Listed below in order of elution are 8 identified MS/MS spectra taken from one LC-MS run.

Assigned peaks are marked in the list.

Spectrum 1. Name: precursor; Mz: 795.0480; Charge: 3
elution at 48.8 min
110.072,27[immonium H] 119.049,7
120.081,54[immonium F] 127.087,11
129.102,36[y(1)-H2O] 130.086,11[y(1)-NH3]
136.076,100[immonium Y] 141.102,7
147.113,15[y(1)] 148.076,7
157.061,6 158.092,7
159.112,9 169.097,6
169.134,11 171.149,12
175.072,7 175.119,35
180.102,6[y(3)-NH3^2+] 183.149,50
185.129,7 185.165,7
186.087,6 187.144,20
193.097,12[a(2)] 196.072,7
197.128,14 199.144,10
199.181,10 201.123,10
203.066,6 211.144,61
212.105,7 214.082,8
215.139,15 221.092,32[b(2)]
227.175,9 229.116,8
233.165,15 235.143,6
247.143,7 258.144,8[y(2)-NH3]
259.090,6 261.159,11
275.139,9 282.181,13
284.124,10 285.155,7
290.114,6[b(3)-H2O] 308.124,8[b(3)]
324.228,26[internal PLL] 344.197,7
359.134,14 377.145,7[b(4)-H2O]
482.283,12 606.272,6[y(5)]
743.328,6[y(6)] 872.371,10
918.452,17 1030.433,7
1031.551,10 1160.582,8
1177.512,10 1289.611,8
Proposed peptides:
1) YGSSVPLLLM(ox)NSFNTHDDTQK	90%
Error: +2.5 ppm; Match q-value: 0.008

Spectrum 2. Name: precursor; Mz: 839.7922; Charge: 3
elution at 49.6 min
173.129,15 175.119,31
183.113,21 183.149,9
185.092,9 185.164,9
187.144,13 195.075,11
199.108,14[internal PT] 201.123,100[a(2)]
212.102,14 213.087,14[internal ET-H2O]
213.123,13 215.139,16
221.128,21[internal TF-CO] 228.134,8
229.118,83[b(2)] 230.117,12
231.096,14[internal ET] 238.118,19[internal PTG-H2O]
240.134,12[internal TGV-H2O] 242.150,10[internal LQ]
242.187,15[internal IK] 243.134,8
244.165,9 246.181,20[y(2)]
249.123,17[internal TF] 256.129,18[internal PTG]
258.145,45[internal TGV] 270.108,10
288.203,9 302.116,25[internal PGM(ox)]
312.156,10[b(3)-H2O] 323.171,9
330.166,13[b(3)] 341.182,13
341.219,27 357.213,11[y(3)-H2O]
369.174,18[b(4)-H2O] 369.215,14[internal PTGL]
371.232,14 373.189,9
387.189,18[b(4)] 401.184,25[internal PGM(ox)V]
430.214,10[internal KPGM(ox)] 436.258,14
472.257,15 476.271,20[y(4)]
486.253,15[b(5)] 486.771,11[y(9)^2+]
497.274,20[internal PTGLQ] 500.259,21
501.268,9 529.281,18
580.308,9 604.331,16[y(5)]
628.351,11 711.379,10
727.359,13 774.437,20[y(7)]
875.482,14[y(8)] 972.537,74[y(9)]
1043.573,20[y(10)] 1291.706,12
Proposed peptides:
1) VETGVIKPGM(ox)VVTFAPTGLQTEVK	98%
Error: -0.5 ppm; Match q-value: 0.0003

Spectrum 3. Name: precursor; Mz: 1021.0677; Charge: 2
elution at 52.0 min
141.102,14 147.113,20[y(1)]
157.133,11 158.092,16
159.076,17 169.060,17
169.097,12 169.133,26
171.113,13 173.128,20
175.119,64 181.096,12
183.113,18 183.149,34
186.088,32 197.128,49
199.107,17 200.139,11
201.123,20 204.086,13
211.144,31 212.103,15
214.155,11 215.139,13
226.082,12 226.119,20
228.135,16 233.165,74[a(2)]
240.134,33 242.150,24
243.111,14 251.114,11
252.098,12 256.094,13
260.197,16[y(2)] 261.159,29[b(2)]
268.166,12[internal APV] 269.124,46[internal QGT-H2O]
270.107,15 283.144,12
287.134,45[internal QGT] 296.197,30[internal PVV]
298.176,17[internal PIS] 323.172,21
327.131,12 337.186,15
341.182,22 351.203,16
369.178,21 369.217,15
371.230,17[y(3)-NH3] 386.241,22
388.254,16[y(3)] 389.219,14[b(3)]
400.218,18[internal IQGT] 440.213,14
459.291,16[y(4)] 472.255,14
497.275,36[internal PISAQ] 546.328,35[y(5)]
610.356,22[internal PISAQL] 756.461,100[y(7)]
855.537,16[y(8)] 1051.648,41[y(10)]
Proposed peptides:
1) FIQGTVADSAPVVPISAQLK	98%
Error: -2.3 ppm; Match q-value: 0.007

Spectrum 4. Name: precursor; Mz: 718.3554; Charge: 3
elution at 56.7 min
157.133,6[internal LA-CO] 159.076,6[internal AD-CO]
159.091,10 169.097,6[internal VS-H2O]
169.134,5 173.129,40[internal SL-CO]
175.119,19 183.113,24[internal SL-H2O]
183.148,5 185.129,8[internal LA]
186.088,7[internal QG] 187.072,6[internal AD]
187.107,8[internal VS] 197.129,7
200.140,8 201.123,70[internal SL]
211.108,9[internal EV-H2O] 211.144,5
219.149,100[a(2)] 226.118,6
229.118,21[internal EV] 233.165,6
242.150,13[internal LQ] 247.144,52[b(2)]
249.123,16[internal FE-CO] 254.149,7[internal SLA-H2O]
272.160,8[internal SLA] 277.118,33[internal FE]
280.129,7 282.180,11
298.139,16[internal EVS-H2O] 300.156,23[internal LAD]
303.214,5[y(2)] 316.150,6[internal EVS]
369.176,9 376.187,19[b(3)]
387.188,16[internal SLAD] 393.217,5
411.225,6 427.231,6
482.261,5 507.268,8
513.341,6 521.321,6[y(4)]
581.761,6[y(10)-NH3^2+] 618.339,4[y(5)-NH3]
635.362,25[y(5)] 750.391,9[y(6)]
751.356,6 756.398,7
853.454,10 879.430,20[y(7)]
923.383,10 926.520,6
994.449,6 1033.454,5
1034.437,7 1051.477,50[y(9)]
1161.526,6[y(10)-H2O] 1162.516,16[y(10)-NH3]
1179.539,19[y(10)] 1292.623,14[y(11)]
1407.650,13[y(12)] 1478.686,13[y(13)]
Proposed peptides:
1) VFEVSLADLQGDEDNAFRK	99%
Error: +0.3 ppm; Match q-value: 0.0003

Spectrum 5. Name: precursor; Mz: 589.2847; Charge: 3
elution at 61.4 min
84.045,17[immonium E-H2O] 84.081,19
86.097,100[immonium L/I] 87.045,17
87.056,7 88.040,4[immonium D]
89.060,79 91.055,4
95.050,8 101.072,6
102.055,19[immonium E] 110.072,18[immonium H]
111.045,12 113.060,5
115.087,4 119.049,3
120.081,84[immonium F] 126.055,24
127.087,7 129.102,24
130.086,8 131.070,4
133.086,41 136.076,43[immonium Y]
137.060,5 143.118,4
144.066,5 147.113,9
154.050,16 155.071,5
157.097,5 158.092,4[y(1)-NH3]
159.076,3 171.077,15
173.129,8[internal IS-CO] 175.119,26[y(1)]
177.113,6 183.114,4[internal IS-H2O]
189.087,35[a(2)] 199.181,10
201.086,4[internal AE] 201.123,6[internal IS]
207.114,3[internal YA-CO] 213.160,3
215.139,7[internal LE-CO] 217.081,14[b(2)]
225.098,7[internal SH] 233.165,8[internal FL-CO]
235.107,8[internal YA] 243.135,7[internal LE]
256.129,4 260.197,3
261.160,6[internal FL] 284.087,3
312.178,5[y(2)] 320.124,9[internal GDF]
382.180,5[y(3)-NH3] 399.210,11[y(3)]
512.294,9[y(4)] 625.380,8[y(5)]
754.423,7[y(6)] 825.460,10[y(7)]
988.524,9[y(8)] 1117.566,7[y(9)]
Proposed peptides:
1) SEGDFLEYAELISHR	99%
Error: +0.2 ppm; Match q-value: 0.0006

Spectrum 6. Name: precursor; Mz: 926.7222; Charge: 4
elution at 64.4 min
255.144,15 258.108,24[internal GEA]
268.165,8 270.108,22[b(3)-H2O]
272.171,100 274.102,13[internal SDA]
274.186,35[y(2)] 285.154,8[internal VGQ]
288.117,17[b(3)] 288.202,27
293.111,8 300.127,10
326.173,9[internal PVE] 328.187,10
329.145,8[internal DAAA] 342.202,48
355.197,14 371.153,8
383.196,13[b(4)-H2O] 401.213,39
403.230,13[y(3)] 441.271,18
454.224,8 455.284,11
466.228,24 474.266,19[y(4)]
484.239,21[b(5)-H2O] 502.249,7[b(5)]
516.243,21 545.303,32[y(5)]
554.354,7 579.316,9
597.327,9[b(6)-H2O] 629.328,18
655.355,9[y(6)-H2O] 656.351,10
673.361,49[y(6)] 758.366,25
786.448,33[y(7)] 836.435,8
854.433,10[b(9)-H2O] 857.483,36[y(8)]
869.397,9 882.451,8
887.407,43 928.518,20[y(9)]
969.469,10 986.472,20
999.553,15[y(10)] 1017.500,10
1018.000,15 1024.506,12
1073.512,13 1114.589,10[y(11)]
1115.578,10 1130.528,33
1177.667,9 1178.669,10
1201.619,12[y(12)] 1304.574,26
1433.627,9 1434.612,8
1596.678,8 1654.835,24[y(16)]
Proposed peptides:
1) ESALTIGEALEATSYTVGQKPVEQSDAAAIQAAEVR	90%
Error: +0.2 ppm; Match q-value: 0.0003

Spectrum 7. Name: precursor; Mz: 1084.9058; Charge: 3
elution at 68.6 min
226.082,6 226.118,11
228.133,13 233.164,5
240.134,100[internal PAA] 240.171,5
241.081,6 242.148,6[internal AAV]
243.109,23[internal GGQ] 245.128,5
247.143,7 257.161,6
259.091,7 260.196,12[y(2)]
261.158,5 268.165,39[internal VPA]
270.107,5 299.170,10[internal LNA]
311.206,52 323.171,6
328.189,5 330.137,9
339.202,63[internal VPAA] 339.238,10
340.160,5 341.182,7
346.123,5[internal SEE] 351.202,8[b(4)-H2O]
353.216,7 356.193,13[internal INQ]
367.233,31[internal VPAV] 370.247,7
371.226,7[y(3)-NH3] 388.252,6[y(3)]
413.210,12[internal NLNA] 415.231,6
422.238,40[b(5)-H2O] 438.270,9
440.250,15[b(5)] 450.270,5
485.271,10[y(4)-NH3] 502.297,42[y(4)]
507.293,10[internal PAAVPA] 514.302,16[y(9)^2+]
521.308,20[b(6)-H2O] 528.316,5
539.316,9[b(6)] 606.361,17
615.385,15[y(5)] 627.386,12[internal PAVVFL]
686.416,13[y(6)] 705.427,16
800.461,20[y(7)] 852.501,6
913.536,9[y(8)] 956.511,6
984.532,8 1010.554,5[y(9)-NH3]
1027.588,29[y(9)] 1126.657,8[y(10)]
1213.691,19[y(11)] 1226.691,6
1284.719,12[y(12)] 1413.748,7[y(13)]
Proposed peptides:
1) TVPAAVPAVVFLSGGQSEEEASVNLNAINQIK	90%
Error: -2.5 ppm; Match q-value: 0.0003

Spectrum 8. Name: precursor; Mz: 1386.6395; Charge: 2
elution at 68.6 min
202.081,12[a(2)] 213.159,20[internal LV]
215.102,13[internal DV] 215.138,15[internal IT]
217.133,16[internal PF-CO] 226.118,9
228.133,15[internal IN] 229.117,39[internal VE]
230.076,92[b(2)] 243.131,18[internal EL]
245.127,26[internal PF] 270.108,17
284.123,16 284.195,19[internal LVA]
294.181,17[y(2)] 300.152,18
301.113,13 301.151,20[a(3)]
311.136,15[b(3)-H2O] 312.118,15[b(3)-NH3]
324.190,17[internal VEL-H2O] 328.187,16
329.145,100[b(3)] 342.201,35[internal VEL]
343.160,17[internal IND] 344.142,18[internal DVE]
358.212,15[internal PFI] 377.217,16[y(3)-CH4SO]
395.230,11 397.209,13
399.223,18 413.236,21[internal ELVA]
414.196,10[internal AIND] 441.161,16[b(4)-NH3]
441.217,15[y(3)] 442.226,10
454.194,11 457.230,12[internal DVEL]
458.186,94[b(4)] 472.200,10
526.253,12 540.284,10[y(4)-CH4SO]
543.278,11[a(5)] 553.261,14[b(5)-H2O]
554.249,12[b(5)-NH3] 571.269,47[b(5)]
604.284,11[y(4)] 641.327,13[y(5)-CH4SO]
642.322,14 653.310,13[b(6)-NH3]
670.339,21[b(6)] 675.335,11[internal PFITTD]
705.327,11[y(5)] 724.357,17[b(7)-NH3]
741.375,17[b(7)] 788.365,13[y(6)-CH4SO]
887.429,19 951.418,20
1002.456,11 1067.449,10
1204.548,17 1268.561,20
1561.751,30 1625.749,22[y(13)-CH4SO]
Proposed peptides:
1) NDVELVAINDPFITTDYM(ox)TYM(ox)FK	90%
Error: -2.4 ppm; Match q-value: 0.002

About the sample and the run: For digestion, trypsin was used. MS2 fragmentation method: HCD.